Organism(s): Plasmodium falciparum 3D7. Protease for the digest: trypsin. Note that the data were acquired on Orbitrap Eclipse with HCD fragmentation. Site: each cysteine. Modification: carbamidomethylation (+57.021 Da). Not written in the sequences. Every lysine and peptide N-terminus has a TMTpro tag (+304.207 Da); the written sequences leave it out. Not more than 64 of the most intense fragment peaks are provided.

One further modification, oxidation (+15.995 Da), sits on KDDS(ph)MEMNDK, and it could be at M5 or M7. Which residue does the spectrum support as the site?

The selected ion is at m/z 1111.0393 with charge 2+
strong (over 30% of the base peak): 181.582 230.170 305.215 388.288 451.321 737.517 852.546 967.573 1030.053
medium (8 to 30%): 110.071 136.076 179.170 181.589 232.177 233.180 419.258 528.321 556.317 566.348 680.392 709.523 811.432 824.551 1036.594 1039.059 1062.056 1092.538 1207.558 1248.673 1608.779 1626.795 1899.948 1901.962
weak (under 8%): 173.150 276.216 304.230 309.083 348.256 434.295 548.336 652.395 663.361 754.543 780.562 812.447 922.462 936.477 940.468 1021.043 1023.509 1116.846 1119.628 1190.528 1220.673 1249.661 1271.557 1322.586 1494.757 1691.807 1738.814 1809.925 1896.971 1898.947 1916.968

The modification sits at M5, so the peptide is KDDS(ph)M(ox)EMNDK. Agreement with y4 at 811.432 and y5 at 940.468 is found for M5 but not for M7.

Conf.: 0.99
Interpreted peaks:
305.22,cleaved tag
434.30,y1-NH3
451.32,y1
548.34,y2-H2O
566.35,y2
663.36,y3-NH3
680.39,y3
709.52,a1
737.52,b1
811.43,y4
824.55,a2
852.55,b2
922.46,y5-H2O
940.47,y5
967.57,b3
1023.51,y6-CH4SO
1036.59,b4-H3PO4
1062.06,parent-H3PO4 2+
1271.56,y8-H3PO4